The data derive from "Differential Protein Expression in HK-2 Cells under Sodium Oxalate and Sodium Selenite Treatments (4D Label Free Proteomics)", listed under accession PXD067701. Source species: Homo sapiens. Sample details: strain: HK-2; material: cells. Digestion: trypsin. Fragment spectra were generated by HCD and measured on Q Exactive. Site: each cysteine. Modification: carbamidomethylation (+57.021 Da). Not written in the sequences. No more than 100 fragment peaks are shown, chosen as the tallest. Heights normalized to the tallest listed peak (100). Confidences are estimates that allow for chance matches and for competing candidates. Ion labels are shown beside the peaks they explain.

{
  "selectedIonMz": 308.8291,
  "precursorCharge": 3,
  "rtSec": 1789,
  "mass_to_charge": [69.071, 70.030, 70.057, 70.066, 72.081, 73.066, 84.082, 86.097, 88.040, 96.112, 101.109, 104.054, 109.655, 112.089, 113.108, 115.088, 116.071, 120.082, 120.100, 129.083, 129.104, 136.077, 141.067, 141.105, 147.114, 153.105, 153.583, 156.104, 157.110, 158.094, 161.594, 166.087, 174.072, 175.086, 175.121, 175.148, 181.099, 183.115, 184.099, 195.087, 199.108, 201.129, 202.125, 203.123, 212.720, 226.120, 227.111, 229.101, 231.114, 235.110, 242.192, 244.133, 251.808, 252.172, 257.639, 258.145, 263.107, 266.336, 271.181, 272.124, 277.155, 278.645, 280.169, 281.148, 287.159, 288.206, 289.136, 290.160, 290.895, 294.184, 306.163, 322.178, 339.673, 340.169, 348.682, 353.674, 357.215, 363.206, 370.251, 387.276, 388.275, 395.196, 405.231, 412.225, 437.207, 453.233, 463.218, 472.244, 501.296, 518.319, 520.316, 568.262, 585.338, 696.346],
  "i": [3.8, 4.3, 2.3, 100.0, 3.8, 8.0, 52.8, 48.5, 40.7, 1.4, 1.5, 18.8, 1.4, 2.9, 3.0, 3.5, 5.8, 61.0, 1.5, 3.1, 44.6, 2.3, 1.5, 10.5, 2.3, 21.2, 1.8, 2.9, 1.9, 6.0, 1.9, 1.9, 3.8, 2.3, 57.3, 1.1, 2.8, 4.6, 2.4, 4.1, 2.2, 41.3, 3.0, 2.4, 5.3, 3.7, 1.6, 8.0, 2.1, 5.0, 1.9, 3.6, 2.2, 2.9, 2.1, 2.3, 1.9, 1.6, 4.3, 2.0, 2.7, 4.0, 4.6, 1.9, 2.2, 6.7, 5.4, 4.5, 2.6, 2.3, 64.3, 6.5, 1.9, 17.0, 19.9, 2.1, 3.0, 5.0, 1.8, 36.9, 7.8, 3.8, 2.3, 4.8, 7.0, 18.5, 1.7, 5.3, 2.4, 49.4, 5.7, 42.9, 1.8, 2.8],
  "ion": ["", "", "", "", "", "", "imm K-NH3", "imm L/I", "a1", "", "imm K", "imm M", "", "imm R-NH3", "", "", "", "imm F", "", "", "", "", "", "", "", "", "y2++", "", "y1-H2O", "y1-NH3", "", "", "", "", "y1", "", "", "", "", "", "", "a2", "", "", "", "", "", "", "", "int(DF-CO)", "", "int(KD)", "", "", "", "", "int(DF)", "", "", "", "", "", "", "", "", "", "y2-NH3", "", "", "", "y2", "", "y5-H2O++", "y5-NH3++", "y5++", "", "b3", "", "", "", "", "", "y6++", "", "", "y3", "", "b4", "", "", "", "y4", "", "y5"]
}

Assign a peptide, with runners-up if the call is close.
- DLKDFMR - high